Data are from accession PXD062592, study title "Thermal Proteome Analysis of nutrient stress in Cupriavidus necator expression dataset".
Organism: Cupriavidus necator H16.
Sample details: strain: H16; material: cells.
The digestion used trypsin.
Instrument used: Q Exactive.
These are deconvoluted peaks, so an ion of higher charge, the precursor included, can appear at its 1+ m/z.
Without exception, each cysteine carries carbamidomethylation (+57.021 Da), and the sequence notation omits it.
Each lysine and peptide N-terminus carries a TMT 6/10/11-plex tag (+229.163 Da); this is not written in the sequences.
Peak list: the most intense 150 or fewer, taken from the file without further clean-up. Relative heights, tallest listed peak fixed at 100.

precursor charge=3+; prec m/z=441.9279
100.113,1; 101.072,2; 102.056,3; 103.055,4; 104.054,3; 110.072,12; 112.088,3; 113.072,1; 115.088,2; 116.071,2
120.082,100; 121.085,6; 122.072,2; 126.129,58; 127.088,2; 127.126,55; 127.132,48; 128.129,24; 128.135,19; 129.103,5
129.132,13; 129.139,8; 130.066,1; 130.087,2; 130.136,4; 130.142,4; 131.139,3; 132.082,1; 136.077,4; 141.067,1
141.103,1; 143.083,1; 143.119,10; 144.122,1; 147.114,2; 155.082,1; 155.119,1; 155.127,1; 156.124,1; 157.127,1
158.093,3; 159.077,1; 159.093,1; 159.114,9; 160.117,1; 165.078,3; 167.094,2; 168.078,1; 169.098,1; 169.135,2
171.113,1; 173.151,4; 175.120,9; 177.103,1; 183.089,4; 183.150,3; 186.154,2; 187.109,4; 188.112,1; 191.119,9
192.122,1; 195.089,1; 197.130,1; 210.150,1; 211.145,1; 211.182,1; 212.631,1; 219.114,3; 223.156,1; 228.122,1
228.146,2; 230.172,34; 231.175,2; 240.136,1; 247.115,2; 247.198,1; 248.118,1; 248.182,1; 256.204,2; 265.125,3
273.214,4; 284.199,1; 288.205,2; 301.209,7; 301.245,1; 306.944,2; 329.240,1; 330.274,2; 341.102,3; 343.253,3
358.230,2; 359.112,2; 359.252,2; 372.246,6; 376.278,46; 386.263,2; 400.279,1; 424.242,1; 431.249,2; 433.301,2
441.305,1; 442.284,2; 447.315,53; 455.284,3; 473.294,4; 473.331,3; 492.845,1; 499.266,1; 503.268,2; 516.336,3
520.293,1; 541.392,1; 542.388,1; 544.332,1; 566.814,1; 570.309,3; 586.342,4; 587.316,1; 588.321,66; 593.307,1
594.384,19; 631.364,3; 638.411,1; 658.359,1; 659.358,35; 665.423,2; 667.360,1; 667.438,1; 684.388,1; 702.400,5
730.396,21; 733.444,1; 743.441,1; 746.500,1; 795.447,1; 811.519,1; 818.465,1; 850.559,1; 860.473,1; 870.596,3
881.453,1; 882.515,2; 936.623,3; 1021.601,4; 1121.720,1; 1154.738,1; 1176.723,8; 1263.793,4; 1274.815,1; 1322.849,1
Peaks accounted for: y1 +K = 376.278, y2 +A = 447.315, y3 +F = 594.384, y4 +A = 665.423, b1 +A = 301.209, b2 +A = 372.246, b3 +T = 473.294, b4 +D = 588.321, b5 +A = 659.358, b6 +A = 730.396, y1-17 = 359.252, b3-18 = 455.284, b4-18 = 570.309, a1 = 273.214, a5 = 631.364, a6 = 702.400, int(AA-28) = 115.088, int(AA) = 143.083, int(AF-28) = 191.119, int(AF) = 219.114, imm. F = 120.082, cleaved tag = 230.172, reporter = 126.129, reporter = 127.126, reporter = 127.132, reporter = 128.129, reporter = 128.135, reporter = 129.132, reporter = 129.139, reporter = 130.136, reporter = 130.142, reporter = 131.139, imm. F isotope = 121.085, int(AF-28) isotope = 192.122, cleaved tag isotope = 231.175
Shortlist:
1. AATDAAFAK - 99%
Mods: only the fixed ones
Formula: C54[13C]8H100N12[15N]2O17
Monoisotopic mass: 1322.7600 Da
Bonds covered: 8 of 8
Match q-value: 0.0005
Organism: Cupriavidus necator